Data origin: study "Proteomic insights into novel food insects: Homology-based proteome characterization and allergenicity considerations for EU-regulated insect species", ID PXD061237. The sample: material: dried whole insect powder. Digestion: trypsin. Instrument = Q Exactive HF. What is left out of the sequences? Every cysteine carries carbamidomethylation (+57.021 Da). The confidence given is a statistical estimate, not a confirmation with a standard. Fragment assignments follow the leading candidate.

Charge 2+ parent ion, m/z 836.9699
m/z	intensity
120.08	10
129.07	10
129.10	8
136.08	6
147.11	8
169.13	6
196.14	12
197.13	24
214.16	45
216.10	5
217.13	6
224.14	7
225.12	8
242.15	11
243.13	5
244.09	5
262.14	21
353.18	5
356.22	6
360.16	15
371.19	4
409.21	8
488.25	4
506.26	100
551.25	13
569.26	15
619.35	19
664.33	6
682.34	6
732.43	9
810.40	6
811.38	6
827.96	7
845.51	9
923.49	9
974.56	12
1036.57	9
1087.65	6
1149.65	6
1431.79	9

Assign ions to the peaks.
{"y1+": 147.11, "y2+": 262.14, "y3+": 409.21, "y4+": 506.26, "y5+": 619.35, "y6+": 732.43, "y7+": 845.51, "y8+": 974.56, "y9+": 1087.65, "y12+": 1431.79, "b2+": 242.15, "b3+": 371.19, "y1-H2O+": 129.10, "y4-H2O+": 488.25, "b2-H2O+": 224.14, "b2-NH3+": 225.12, "b3-H2O+": 353.18, "b5-NH3+": 569.26, "b6-NH3+": 682.34, "b7-H2O+": 810.40, "b7-NH3+": 811.38, "b8-H2O+": 923.49, "b9-H2O+": 1036.57, "b10-H2O+": 1149.65, "a2+": 214.16, "prec-H2O++": 827.96, "internal NT": 216.10, "internal IE": 243.13, "internal EN": 244.09, "internal LEL": 356.22, "internal PFD": 360.16, "Imm-F": 120.08}

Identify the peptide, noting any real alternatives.
QIENTLELLLPFDK [0.99]

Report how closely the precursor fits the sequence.
Theoretical m/z 836.9614; mass error +10.1 ppm.

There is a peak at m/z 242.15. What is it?
The ion observed at m/z 242.15 is b2+. It represents the first 2 residues (QI), charge 1+.

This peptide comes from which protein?
Apolipophorins (Q9U943, Locusta migratoria), residues 1707 to 1720.

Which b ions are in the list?
b2 and b3.